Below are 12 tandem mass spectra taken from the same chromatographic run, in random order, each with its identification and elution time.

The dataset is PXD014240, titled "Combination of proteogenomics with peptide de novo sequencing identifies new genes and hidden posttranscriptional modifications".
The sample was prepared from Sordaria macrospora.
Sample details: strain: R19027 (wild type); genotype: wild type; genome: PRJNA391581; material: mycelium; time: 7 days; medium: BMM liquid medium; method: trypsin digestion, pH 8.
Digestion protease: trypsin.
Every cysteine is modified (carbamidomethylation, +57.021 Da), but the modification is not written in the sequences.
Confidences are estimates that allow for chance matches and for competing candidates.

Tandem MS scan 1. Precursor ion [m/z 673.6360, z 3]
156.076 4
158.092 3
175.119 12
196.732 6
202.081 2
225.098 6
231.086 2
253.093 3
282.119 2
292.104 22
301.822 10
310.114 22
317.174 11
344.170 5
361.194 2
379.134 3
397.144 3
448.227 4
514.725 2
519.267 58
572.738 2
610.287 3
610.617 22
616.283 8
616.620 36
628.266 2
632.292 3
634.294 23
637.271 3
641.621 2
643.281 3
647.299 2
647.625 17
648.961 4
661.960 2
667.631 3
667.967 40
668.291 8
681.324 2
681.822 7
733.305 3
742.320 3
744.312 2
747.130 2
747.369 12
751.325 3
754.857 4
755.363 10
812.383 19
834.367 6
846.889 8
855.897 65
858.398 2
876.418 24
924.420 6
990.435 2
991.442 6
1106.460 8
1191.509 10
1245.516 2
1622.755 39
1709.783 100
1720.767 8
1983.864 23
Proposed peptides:
* GDHSNFVRDDELDASWR | 0.99
Ions assigned:
156.076 4 unassigned
158.092 3 y1-NH3
175.119 12 y1
196.732 6 unassigned
202.081 2 internal SN
225.098 6 internal HS
231.086 2 unassigned
253.093 3 internal DH
282.119 2 a3
292.104 22 b3-H2O
301.822 10 unassigned
310.114 22 b3
317.174 11 unassigned
344.170 5 y2-NH3
361.194 2 y2
379.134 3 b4-H2O
397.144 3 b4
448.227 4 y3
514.725 2 b9^2+
519.267 58 y4
572.738 2 unassigned
610.287 3 unassigned
610.617 22 unassigned
616.283 8 y5-H2O
616.620 36 unassigned
628.266 2 unassigned
632.292 3 unassigned
634.294 23 y5
637.271 3 unassigned
641.621 2 unassigned
643.281 3 unassigned
647.299 2 unassigned
647.625 17 unassigned
648.961 4 unassigned
661.960 2 unassigned
667.631 3 precursor-H2O^3+
667.967 40 precursor-NH3^3+
668.291 8 unassigned
681.324 2 y11^2+
681.822 7 unassigned
733.305 3 unassigned
742.320 3 b13-NH3^2+
744.312 2 unassigned
747.130 2 unassigned
747.369 12 y6
751.325 3 unassigned
754.857 4 y12^2+
755.363 10 unassigned
812.383 19 unassigned
834.367 6 unassigned
846.889 8 y14-NH3^2+
855.897 65 unassigned
858.398 2 y7-H2O
876.418 24 y7
924.420 6 unassigned
990.435 2 unassigned
991.442 6 y8
1106.460 8 y9
1191.509 10 unassigned
1245.516 2 unassigned
1622.755 39 y13
1709.783 100 y14
1720.767 8 unassigned
1983.864 23 unassigned
Recorded at 38.6 min

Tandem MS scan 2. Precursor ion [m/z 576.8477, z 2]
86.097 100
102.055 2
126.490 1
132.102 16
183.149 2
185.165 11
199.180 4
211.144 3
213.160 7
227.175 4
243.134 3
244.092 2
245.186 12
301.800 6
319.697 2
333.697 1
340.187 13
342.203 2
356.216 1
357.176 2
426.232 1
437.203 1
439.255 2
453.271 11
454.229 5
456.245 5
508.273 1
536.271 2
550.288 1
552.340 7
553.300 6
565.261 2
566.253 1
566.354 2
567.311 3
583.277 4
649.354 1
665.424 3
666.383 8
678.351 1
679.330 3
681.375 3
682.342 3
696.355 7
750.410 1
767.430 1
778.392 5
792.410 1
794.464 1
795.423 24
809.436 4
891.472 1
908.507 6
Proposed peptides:
* VIENPLELLL | 0.99
Ions assigned:
86.097 100 imm. L/I
102.055 2 imm. E
126.490 1 unassigned
132.102 16 y1
183.149 2 internal PL-CO
185.165 11 a2
199.180 4 unassigned
211.144 3 internal PL
213.160 7 b2
227.175 4 y2-H2O
243.134 3 internal IE
244.092 2 internal EN
245.186 12 y2
301.800 6 unassigned
319.697 2 unassigned
333.697 1 unassigned
340.187 13 internal PLE
342.203 2 b3
356.216 1 internal LEL
357.176 2 internal IEN
426.232 1 unassigned
437.203 1 unassigned
439.255 2 unassigned
453.271 11 internal PLEL
454.229 5 internal IENP
456.245 5 b4
508.273 1 unassigned
536.271 2 b5-NH3
550.288 1 unassigned
552.340 7 unassigned
553.300 6 b5
565.261 2 unassigned
566.253 1 unassigned
566.354 2 internal PLELL
567.311 3 unassigned
583.277 4 unassigned
649.354 1 b6-NH3
665.424 3 unassigned
666.383 8 b6
678.351 1 unassigned
679.330 3 unassigned
681.375 3 unassigned
682.342 3 unassigned
696.355 7 unassigned
750.410 1 unassigned
767.430 1 a7
778.392 5 b7-NH3
792.410 1 unassigned
794.464 1 y7-NH3
795.423 24 b7
809.436 4 unassigned
891.472 1 unassigned
908.507 6 b8
Recorded at 121.4 min

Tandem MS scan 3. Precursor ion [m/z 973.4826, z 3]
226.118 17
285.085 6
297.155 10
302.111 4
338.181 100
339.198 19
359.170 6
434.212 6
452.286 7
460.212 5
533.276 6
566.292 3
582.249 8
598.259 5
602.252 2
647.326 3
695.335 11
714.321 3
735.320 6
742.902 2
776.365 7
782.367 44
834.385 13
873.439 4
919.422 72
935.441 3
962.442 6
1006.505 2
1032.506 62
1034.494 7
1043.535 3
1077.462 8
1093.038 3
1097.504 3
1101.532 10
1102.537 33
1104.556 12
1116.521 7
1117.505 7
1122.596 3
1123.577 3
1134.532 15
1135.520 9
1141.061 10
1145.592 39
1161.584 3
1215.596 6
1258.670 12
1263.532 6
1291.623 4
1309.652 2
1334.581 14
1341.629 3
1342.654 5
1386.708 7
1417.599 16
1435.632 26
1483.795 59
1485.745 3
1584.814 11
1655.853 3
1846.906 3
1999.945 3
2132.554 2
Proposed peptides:
* WDPAQHVNEWATPQLIIHSELDYR | 0.99
Ions assigned:
226.118 17 internal PQ
285.085 6 unassigned
297.155 10 internal PAQ
302.111 4 b2
338.181 100 y2
339.198 19 unassigned
359.170 6 internal WAT
434.212 6 internal PAQH
452.286 7 internal PQLI
460.212 5 y7^2+
533.276 6 unassigned
566.292 3 y4
582.249 8 unassigned
598.259 5 b5
602.252 2 unassigned
647.326 3 internal PAQHVN
695.335 11 y5
714.321 3 unassigned
735.320 6 b6
742.902 2 unassigned
776.365 7 unassigned
782.367 44 y6
834.385 13 b7
873.439 4 unassigned
919.422 72 y7
935.441 3 b16-NH3^2+
962.442 6 unassigned
1006.505 2 unassigned
1032.506 62 y8
1034.494 7 y17-NH3^2+
1043.535 3 unassigned
1077.462 8 b9
1093.038 3 unassigned
1097.504 3 unassigned
1101.532 10 unassigned
1102.537 33 unassigned
1104.556 12 unassigned
1116.521 7 unassigned
1117.505 7 unassigned
1122.596 3 unassigned
1123.577 3 unassigned
1134.532 15 unassigned
1135.520 9 unassigned
1141.061 10 unassigned
1145.592 39 y9
1161.584 3 unassigned
1215.596 6 unassigned
1258.670 12 y10
1263.532 6 b10
1291.623 4 unassigned
1309.652 2 unassigned
1334.581 14 b11
1341.629 3 unassigned
1342.654 5 unassigned
1386.708 7 unassigned
1417.599 16 unassigned
1435.632 26 b12
1483.795 59 y12
1485.745 3 unassigned
1584.814 11 y13
1655.853 3 y14
1846.906 3 unassigned
1999.945 3 unassigned
2132.554 2 unassigned
Recorded at 73.9 min

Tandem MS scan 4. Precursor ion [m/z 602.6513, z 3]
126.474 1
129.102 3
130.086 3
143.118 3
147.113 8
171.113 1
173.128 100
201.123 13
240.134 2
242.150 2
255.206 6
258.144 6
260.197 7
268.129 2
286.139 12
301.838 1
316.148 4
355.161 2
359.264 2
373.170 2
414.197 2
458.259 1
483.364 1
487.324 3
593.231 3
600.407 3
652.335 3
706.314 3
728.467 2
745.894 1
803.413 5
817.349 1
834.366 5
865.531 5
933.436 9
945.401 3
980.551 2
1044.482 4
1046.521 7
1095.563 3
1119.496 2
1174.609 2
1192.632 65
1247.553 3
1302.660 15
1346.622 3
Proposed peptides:
* SIDGIQPDDHQIQVIK | 0.99
Ions assigned:
126.474 1 unassigned
129.102 3 y1-H2O
130.086 3 y1-NH3
143.118 3 internal GI-CO
147.113 8 y1
171.113 1 internal GI
173.128 100 a2
201.123 13 b2
240.134 2 unassigned
242.150 2 internal IQ
255.206 6 unassigned
258.144 6 unassigned
260.197 7 y2
268.129 2 unassigned
286.139 12 internal IDG
301.838 1 unassigned
316.148 4 b3
355.161 2 b4-H2O
359.264 2 y3
373.170 2 b4
414.197 2 internal DGIQ
458.259 1 unassigned
483.364 1 unassigned
487.324 3 y4
593.231 3 internal PDDHQ
600.407 3 y5
652.335 3 y11-NH3^2+
706.314 3 internal PDDHQI
728.467 2 y6
745.894 1 y13^2+
803.413 5 y14^2+
817.349 1 unassigned
834.366 5 unassigned
865.531 5 y7
933.436 9 unassigned
945.401 3 unassigned
980.551 2 y8
1044.482 4 unassigned
1046.521 7 unassigned
1095.563 3 unassigned
1119.496 2 unassigned
1174.609 2 y10-H2O
1192.632 65 y10
1247.553 3 unassigned
1302.660 15 unassigned
1346.622 3 unassigned
Recorded at 44.6 min

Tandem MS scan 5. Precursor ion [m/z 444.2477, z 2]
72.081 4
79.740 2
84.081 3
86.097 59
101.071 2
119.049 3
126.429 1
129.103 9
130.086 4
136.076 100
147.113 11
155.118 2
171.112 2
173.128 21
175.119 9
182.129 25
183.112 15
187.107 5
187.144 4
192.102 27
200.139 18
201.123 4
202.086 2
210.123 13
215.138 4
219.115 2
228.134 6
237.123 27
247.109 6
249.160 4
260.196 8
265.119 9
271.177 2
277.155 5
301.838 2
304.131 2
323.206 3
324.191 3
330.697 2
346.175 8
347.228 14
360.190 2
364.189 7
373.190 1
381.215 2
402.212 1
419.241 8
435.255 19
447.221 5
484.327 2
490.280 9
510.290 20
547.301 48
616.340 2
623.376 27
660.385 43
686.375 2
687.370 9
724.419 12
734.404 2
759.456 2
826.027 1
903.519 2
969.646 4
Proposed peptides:
* YTIYSIK | 0.99
Ions assigned:
72.081 4 unassigned
79.740 2 unassigned
84.081 3 imm. K-NH3
86.097 59 imm. L/I
101.071 2 unassigned
119.049 3 unassigned
126.429 1 unassigned
129.103 9 y1-H2O
130.086 4 y1-NH3
136.076 100 imm. Y
147.113 11 y1
155.118 2 unassigned
171.112 2 unassigned
173.128 21 internal SI-CO
175.119 9 unassigned
182.129 25 unassigned
183.112 15 internal SI-H2O
187.107 5 unassigned
187.144 4 internal TI-CO
192.102 27 unassigned
200.139 18 unassigned
201.123 4 internal SI
202.086 2 unassigned
210.123 13 unassigned
215.138 4 internal TI
219.115 2 unassigned
228.134 6 unassigned
237.123 27 a2
247.109 6 b2-H2O
249.160 4 internal IY-CO
260.196 8 y2
265.119 9 b2
271.177 2 unassigned
277.155 5 internal IY
301.838 2 unassigned
304.131 2 unassigned
323.206 3 unassigned
324.191 3 unassigned
330.697 2 unassigned
346.175 8 internal IYS-H2O
347.228 14 y3
360.190 2 b3-H2O
364.189 7 internal IYS
373.190 1 unassigned
381.215 2 unassigned
402.212 1 unassigned
419.241 8 unassigned
435.255 19 unassigned
447.221 5 unassigned
484.327 2 unassigned
490.280 9 unassigned
510.290 20 y4
547.301 48 unassigned
616.340 2 unassigned
623.376 27 y5
660.385 43 unassigned
686.375 2 unassigned
687.370 9 unassigned
724.419 12 y6
734.404 2 unassigned
759.456 2 unassigned
826.027 1 unassigned
903.519 2 unassigned
969.646 4 unassigned
Recorded at 34.8 min

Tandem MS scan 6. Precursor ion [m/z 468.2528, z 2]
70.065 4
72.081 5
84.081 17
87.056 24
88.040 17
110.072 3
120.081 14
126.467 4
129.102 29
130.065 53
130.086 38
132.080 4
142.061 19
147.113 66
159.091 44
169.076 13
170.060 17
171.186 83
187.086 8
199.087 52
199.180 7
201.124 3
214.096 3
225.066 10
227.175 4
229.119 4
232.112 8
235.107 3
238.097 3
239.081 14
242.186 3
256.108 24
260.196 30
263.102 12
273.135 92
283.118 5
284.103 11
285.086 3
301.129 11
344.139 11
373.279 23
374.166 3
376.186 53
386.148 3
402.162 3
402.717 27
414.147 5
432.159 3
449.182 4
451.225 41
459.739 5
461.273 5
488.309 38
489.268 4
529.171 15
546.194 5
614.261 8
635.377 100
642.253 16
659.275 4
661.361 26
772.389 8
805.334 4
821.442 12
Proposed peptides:
* NWFDLIK | 0.99
Ions assigned:
70.065 4 unassigned
72.081 5 unassigned
84.081 17 imm. K-NH3
87.056 24 a1
88.040 17 imm. D
110.072 3 unassigned
120.081 14 imm. F
126.467 4 unassigned
129.102 29 y1-H2O
130.065 53 unassigned
130.086 38 y1-NH3
132.080 4 unassigned
142.061 19 unassigned
147.113 66 y1
159.091 44 imm. W
169.076 13 unassigned
170.060 17 unassigned
171.186 83 unassigned
187.086 8 unassigned
199.087 52 unassigned
199.180 7 internal LI-CO
201.124 3 internal DL-CO
214.096 3 unassigned
225.066 10 unassigned
227.175 4 internal LI
229.119 4 internal DL
232.112 8 unassigned
235.107 3 internal FD-CO
238.097 3 unassigned
239.081 14 unassigned
242.186 3 y2-H2O
256.108 24 unassigned
260.196 30 y2
263.102 12 internal FD
273.135 92 a2
283.118 5 b2-H2O
284.103 11 b2-NH3
285.086 3 unassigned
301.129 11 b2
344.139 11 unassigned
373.279 23 y3
374.166 3 unassigned
376.186 53 internal FDL
386.148 3 unassigned
402.162 3 unassigned
402.717 27 y6-NH3^2+
414.147 5 unassigned
432.159 3 unassigned
449.182 4 internal WFD
451.225 41 unassigned
459.739 5 precursor-NH3^2+
461.273 5 unassigned
488.309 38 y4
489.268 4 internal FDLI
529.171 15 unassigned
546.194 5 b4-NH3
614.261 8 unassigned
635.377 100 y5
642.253 16 unassigned
659.275 4 b5-NH3
661.361 26 unassigned
772.389 8 unassigned
805.334 4 unassigned
821.442 12 y6
Recorded at 73.6 min

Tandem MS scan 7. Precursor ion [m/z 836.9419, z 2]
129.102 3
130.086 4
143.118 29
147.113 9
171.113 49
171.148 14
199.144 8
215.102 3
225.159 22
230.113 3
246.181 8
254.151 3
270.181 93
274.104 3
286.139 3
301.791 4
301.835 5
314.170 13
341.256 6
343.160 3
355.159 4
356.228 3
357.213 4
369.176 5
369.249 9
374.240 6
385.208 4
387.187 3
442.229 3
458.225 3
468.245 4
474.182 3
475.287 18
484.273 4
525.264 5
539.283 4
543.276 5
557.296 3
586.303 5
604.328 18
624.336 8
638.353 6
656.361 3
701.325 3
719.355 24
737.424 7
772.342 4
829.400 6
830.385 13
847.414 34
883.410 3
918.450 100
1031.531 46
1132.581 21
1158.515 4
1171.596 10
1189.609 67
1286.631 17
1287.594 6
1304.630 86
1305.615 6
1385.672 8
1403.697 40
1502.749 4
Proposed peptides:
* GIVVDGTLAQDETQVK | 0.99
Ions assigned:
129.102 3 y1-H2O
130.086 4 y1-NH3
143.118 29 a2
147.113 9 y1
171.113 49 b2
171.148 14 internal VV-CO
199.144 8 internal VV
215.102 3 internal VD
225.159 22 unassigned
230.113 3 internal TQ
246.181 8 y2
254.151 3 unassigned
270.181 93 b3
274.104 3 internal DGT
286.139 3 unassigned
301.791 4 unassigned
301.835 5 unassigned
314.170 13 internal VVD
341.256 6 a4
343.160 3 unassigned
355.159 4 unassigned
356.228 3 y3-H2O
357.213 4 y3-NH3
369.176 5 unassigned
369.249 9 b4
374.240 6 y3
385.208 4 unassigned
387.187 3 internal DGTL
442.229 3 unassigned
458.225 3 internal ETQV
468.245 4 unassigned
474.182 3 internal QDET
475.287 18 y4
484.273 4 b5
525.264 5 unassigned
539.283 4 unassigned
543.276 5 unassigned
557.296 3 unassigned
586.303 5 y11-H2O^2+
604.328 18 y5
624.336 8 b7-H2O
638.353 6 unassigned
656.361 3 unassigned
701.325 3 unassigned
719.355 24 y6
737.424 7 b8-H2O
772.342 4 unassigned
829.400 6 y7-H2O
830.385 13 y7-NH3
847.414 34 y7
883.410 3 unassigned
918.450 100 y8
1031.531 46 y9
1132.581 21 y10
1158.515 4 unassigned
1171.596 10 y11-H2O
1189.609 67 y11
1286.631 17 unassigned
1287.594 6 y12-NH3
1304.630 86 y12
1305.615 6 unassigned
1385.672 8 unassigned
1403.697 40 y13
1502.749 4 unassigned
Recorded at 46.8 min

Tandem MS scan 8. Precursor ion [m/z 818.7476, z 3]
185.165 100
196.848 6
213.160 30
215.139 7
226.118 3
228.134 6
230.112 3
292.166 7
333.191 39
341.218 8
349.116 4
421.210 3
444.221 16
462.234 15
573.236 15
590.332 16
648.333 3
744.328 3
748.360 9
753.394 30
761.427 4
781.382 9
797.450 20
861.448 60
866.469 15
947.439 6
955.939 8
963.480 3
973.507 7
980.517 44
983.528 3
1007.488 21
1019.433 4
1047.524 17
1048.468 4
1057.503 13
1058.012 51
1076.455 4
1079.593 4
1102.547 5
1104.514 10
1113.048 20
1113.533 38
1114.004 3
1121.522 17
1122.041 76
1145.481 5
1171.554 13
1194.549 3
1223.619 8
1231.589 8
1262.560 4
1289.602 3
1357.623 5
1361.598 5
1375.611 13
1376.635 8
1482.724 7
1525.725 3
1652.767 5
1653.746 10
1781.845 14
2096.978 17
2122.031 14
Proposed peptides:
* LVQTYRPDEEGSVNLYKEWK | 0.99
Ions assigned:
185.165 100 a2
196.848 6 unassigned
213.160 30 b2
215.139 7 unassigned
226.118 3 unassigned
228.134 6 internal VQ
230.112 3 internal QT
292.166 7 internal YK
333.191 39 y2
341.218 8 b3
349.116 4 unassigned
421.210 3 internal YKE
444.221 16 y3-H2O
462.234 15 y3
573.236 15 unassigned
590.332 16 y4
648.333 3 unassigned
744.328 3 unassigned
748.360 9 unassigned
753.394 30 y5
761.427 4 b6
781.382 9 unassigned
797.450 20 unassigned
861.448 60 unassigned
866.469 15 y6
947.439 6 unassigned
955.939 8 unassigned
963.480 3 y7-NH3
973.507 7 b8
980.517 44 y7
983.528 3 unassigned
1007.488 21 unassigned
1019.433 4 unassigned
1047.524 17 unassigned
1048.468 4 unassigned
1057.503 13 y17^2+
1058.012 51 unassigned
1076.455 4 unassigned
1079.593 4 y8
1102.547 5 b9
1104.514 10 unassigned
1113.048 20 y18-NH3^2+
1113.533 38 unassigned
1114.004 3 unassigned
1121.522 17 y18^2+
1122.041 76 unassigned
1145.481 5 unassigned
1171.554 13 unassigned
1194.549 3 unassigned
1223.619 8 y10
1231.589 8 b10
1262.560 4 unassigned
1289.602 3 unassigned
1357.623 5 b12-H2O
1361.598 5 unassigned
1375.611 13 unassigned
1376.635 8 unassigned
1482.724 7 unassigned
1525.725 3 unassigned
1652.767 5 unassigned
1653.746 10 unassigned
1781.845 14 unassigned
2096.978 17 y17-NH3
2122.031 14 b18
Recorded at 45.8 min

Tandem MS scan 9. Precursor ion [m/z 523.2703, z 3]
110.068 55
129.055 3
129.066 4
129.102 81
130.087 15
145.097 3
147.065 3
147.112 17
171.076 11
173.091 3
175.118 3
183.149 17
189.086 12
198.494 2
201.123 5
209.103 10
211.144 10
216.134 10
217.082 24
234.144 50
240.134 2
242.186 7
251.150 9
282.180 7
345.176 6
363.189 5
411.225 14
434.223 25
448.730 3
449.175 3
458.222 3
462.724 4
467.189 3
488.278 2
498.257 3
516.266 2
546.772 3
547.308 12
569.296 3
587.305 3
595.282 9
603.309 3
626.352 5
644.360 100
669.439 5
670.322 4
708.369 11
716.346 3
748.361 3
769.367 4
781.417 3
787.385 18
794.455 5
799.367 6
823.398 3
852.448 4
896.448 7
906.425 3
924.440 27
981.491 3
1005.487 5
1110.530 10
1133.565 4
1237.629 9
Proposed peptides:
* TDLKEEAHPIAESK | 0.99
Ions assigned:
110.068 55 unassigned
129.055 3 unassigned
129.066 4 unassigned
129.102 81 y1-H2O
130.087 15 y1-NH3
145.097 3 unassigned
147.065 3 unassigned
147.112 17 y1
171.076 11 unassigned
173.091 3 y3-H2O^2+
175.118 3 unassigned
183.149 17 internal PI-CO
189.086 12 a2
198.494 2 unassigned
201.123 5 unassigned
209.103 10 y4-NH3^2+
211.144 10 internal PI
216.134 10 y2-H2O
217.082 24 b2
234.144 50 y2
240.134 2 unassigned
242.186 7 internal LK
251.150 9 unassigned
282.180 7 internal PIA
345.176 6 y3-H2O
363.189 5 y3
411.225 14 internal PIAE
434.223 25 y4
448.730 3 unassigned
449.175 3 unassigned
458.222 3 internal KEEA
462.724 4 b8^2+
467.189 3 internal EEAH
488.278 2 unassigned
498.257 3 internal PIAES
516.266 2 unassigned
546.772 3 y10-H2O^2+
547.308 12 y5
569.296 3 b5-H2O
587.305 3 b5
595.282 9 unassigned
603.309 3 b11^2+
626.352 5 y6-H2O
644.360 100 y6
669.439 5 unassigned
670.322 4 unassigned
708.369 11 unassigned
716.346 3 b6
748.361 3 unassigned
769.367 4 b7-H2O
781.417 3 y7
787.385 18 b7
794.455 5 unassigned
799.367 6 unassigned
823.398 3 unassigned
852.448 4 y8
896.448 7 a8
906.425 3 b8-H2O
924.440 27 b8
981.491 3 y9
1005.487 5 unassigned
1110.530 10 y10
1133.565 4 unassigned
1237.629 9 unassigned
Recorded at 12.0 min

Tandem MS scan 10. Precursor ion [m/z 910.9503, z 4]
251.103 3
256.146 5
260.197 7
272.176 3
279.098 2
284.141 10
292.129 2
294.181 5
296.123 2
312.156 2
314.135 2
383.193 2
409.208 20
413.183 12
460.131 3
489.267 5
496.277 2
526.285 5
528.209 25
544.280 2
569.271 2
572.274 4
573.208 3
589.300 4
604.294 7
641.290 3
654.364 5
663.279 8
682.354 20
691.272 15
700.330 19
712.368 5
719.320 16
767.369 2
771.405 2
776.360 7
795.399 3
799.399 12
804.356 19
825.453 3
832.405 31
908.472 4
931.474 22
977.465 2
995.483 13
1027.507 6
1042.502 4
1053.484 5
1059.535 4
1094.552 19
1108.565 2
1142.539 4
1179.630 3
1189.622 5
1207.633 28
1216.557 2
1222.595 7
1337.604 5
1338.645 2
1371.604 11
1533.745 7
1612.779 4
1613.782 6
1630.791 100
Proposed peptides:
* WIGPEVPSEVLPWEDYIPPVDYQVIDDNDIK | 0.99
Ions assigned:
251.103 3 internal DY-CO
256.146 5 internal PW-CO
260.197 7 y2
272.176 3 a2
279.098 2 internal DY
284.141 10 internal PW
292.129 2 internal YQ
294.181 5 internal PPV
296.123 2 internal PSE-H2O
312.156 2 internal PVD
314.135 2 internal PSE
383.193 2 internal GPEV
409.208 20 internal PPVD
413.183 12 internal PWE
460.131 3 internal DDND
489.267 5 y4
496.277 2 unassigned
526.285 5 internal PSEVL
528.209 25 internal PWED
544.280 2 unassigned
569.271 2 unassigned
572.274 4 internal PPVDY
573.208 3 unassigned
589.300 4 unassigned
604.294 7 y5
641.290 3 unassigned
654.364 5 a6
663.279 8 unassigned
682.354 20 b6
691.272 15 internal PWEDY
700.330 19 internal PPVDYQ
712.368 5 unassigned
719.320 16 y6
767.369 2 y13^2+
771.405 2 unassigned
776.360 7 unassigned
795.399 3 unassigned
799.399 12 unassigned
804.356 19 internal PWEDYI
825.453 3 unassigned
832.405 31 y7
908.472 4 unassigned
931.474 22 y8
977.465 2 b9-H2O
995.483 13 b9
1027.507 6 unassigned
1042.502 4 y9-NH3
1053.484 5 unassigned
1059.535 4 y9
1094.552 19 b10
1108.565 2 unassigned
1142.539 4 unassigned
1179.630 3 unassigned
1189.622 5 b11-H2O
1207.633 28 b11
1216.557 2 unassigned
1222.595 7 y10
1337.604 5 unassigned
1338.645 2 unassigned
1371.604 11 unassigned
1533.745 7 y13
1612.779 4 y14-H2O
1613.782 6 y14-NH3
1630.791 100 y14
Recorded at 118.8 min

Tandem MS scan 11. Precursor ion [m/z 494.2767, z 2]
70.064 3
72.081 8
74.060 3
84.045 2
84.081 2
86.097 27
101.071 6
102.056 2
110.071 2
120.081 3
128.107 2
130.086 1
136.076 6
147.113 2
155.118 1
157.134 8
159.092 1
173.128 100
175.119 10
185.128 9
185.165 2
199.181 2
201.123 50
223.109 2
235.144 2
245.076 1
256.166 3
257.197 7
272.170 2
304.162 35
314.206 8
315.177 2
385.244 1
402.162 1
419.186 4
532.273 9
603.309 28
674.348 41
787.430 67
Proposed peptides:
* TVLAALDER | 0.99
Ions assigned:
70.064 3 unassigned
72.081 8 imm. V
74.060 3 a1
84.045 2 imm. E-H2O
84.081 2 unassigned
86.097 27 imm. L/I
101.071 6 unassigned
102.056 2 imm. E
110.071 2 unassigned
120.081 3 unassigned
128.107 2 unassigned
130.086 1 unassigned
136.076 6 unassigned
147.113 2 unassigned
155.118 1 unassigned
157.134 8 internal LA-CO
159.092 1 unassigned
173.128 100 a2
175.119 10 y1
185.128 9 internal LA
185.165 2 unassigned
199.181 2 unassigned
201.123 50 b2
223.109 2 unassigned
235.144 2 unassigned
245.076 1 internal DE
256.166 3 internal LAA
257.197 7 unassigned
272.170 2 unassigned
304.162 35 y2
314.206 8 b3
315.177 2 unassigned
385.244 1 b4
402.162 1 y3-NH3
419.186 4 y3
532.273 9 y4
603.309 28 y5
674.348 41 y6
787.430 67 y7
Recorded at 37.5 min

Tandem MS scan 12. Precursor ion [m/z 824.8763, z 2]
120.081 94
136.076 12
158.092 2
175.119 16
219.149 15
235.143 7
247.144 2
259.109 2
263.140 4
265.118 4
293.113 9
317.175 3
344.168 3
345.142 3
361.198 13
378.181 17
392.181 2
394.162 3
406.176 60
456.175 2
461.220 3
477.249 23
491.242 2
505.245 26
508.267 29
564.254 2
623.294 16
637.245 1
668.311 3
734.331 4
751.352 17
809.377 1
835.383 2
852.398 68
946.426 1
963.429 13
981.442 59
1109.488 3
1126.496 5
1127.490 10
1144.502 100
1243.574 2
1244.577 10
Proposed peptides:
* (pyro)-QFFVYETQDFWR | 0.99
Ions assigned:
120.081 94 imm. F
136.076 12 imm. Y
158.092 2 y1-NH3
175.119 16 y1
219.149 15 internal FV-CO
235.143 7 internal VY-CO
247.144 2 internal FV
259.109 2 b2
263.140 4 internal VY
265.118 4 internal YE-CO
293.113 9 internal YE
317.175 3 unassigned
344.168 3 y2-NH3
345.142 3 internal TQD
361.198 13 y2
378.181 17 a3
392.181 2 internal VYE
394.162 3 internal YET
406.176 60 b3
456.175 2 unassigned
461.220 3 unassigned
477.249 23 a4
491.242 2 y3-NH3
505.245 26 b4
508.267 29 y3
564.254 2 unassigned
623.294 16 y4
637.245 1 unassigned
668.311 3 b5
734.331 4 y5-NH3
751.352 17 y5
809.377 1 unassigned
835.383 2 unassigned
852.398 68 y6
946.426 1 unassigned
963.429 13 y7-H2O
981.442 59 y7
1109.488 3 unassigned
1126.496 5 y8-H2O
1127.490 10 unassigned
1144.502 100 y8
1243.574 2 y9
1244.577 10 unassigned
Recorded at 110.7 min